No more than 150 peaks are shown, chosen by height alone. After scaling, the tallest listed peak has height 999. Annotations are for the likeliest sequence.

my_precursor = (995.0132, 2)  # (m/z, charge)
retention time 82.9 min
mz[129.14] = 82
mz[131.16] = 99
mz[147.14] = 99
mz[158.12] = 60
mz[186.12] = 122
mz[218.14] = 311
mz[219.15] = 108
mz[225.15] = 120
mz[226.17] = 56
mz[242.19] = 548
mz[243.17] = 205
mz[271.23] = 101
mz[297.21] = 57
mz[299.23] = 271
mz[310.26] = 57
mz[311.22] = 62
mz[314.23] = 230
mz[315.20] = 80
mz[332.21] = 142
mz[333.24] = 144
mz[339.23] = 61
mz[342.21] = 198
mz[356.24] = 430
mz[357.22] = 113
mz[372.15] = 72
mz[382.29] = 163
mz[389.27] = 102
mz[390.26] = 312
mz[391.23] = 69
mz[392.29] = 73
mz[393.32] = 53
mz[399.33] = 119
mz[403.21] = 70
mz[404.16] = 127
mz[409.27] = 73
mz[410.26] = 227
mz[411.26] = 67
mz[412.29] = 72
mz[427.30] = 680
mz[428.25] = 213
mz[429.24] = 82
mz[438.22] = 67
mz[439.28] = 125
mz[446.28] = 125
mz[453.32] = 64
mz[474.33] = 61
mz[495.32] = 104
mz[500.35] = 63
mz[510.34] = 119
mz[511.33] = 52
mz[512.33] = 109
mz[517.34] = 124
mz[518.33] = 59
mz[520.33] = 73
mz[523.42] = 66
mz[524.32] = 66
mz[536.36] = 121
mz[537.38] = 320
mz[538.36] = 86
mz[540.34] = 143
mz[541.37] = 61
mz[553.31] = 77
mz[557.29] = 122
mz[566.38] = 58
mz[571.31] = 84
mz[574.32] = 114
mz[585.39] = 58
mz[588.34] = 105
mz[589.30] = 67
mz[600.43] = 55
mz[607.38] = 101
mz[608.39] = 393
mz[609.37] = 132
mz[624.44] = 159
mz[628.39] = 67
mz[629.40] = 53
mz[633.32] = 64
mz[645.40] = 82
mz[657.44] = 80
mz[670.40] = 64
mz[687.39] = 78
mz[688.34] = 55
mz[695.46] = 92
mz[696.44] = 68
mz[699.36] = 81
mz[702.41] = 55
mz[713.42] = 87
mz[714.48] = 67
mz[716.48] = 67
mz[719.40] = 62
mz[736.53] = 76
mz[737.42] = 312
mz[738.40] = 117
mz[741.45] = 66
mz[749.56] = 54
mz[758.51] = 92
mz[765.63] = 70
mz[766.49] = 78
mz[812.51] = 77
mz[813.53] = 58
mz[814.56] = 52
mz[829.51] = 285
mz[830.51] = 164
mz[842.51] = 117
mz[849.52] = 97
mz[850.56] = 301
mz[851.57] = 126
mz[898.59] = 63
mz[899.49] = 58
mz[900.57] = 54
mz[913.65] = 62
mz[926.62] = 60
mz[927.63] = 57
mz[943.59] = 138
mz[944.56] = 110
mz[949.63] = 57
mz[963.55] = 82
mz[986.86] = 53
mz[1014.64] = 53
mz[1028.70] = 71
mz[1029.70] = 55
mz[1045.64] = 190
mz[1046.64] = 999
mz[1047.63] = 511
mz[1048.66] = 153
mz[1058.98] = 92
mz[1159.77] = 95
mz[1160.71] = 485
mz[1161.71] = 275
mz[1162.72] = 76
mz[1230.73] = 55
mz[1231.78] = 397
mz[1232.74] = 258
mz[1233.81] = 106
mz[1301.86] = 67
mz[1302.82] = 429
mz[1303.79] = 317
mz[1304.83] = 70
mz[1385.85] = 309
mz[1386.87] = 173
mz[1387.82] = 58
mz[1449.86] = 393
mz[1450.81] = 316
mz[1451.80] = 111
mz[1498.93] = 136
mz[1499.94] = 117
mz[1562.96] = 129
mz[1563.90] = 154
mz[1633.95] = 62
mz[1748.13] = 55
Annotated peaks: y_1 (147.14), y_2 (218.14), y_3 (333.24), y_4 (390.26), y_5 (537.38), y_6 (608.39), y_7 (737.42), y_8 (850.56), y_9 (949.63), y_10 (1046.64), y_11 (1160.71), y_12 (1231.78), y_13 (1302.82), y_14 (1449.86), y_15 (1562.96), y_16 (1633.95), b_2 (242.19), b_3 (356.24), b_4 (427.30), b_5 (540.34), b_6 (687.39), b_7 (758.51), b_8 (829.51), b_9 (943.59), y_1-18 (129.14), y_5-17 (520.33), y_7-18 (719.40), y_10-18 (1028.70), b_2-17 (225.15), b_3-17 (339.23), b_4-18 (409.27), b_4-17 (410.26), b_5-17 (523.42), b_6-17 (670.40), b_7-17 (741.45), b_8-17 (812.51), a_4 (399.33), a_5 (512.33), b_3+i (357.22), y_4+i (391.23), b_4-17+i (411.26), b_4+i (428.25), y_5+i (538.36), b_5+i (541.37), y_6+i (609.37), y_7+i (738.40), b_8+i (830.51), y_8+i (851.57), y_10+i (1047.63), y_11+i (1161.71), y_12+i (1232.74), y_13+i (1303.79), y_14+i (1450.81), y_15+i (1563.90)
Proposed sequence: IQNAIM(+15.99)AANPVLEAFGN(+0.98)AK
Certainty: 0.85
Could also be: none found
Modified residues: oxidation on M6 and deamidation on N17; Formula: C87H141N23O28S; Calculated monoisotopic mass: 1988.0037 Da; Precursor mass error: +4.1 ppm; Bond coverage: 17 of 18; Protein: Myosin-A (O00934); Organism: Toxoplasma gondii; Precursor neutral mass: 1988.012 Da; Order not fixed by the main ion series: I1-Q2

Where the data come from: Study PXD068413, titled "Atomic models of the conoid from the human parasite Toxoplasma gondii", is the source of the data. The sample was prepared from Toxoplasma gondii. Proteolysis was carried out with trypsin. Instrument = Orbitrap Eclipse. Fragment m/z values are accurate only to about 0.5.